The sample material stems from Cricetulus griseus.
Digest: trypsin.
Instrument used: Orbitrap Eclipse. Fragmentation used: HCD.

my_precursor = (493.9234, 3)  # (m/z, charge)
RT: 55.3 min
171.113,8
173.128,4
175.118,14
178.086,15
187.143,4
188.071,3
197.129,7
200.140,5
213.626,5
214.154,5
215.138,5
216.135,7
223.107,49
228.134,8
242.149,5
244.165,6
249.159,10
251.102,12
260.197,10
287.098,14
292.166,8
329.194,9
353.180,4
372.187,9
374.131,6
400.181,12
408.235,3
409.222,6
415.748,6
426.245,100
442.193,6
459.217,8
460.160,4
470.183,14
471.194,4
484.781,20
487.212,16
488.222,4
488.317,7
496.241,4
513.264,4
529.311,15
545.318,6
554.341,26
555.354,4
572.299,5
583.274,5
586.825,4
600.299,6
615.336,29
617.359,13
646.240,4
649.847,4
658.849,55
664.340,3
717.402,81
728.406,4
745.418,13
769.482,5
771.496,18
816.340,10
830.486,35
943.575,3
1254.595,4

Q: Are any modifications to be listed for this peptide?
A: No modifications to list.

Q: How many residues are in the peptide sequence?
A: 13 residues in total.

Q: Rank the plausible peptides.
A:
* YSGDNLIYKPPGR [very high, 99%]

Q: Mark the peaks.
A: [(175.118, "y1"), (200.140, "internal NL-CO"), (213.626, "y4 2+"), (223.107, "a2"), (228.134, "internal NL"), (251.102, "b2"), (287.098, "internal GDN"), (292.166, "internal YK"), (329.194, "y3"), (374.131, "internal SGDN"), (400.181, "internal GDNL"), (408.235, "y4-H2O"), (409.222, "y4-NH3"), (415.748, "y7 2+"), (426.245, "y4"), (529.311, "y9 2+"), (554.341, "y5"), (586.825, "y10 2+"), (615.336, "y11 2+"), (649.847, "y12-H2O 2+"), (658.849, "y12 2+"), (717.402, "y6"), (830.486, "y7"), (943.575, "y8")]

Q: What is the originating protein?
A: Endoplasmic reticulum resident protein 44 (Erp44, A0A8C2MU28), residues 204 to 216 (other genes whose proteins hold it: 1).

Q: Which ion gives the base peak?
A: Assignment for m/z 426.245: y4, i.e. the last 4 residues (PPGR), charge 1+.

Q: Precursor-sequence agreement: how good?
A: Taking 493.9245 as the calculated m/z, the error equals -2.3 ppm.

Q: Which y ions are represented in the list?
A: y1, y3, y4, y5, y6, y7, y8, y9, y10, y11 and y12.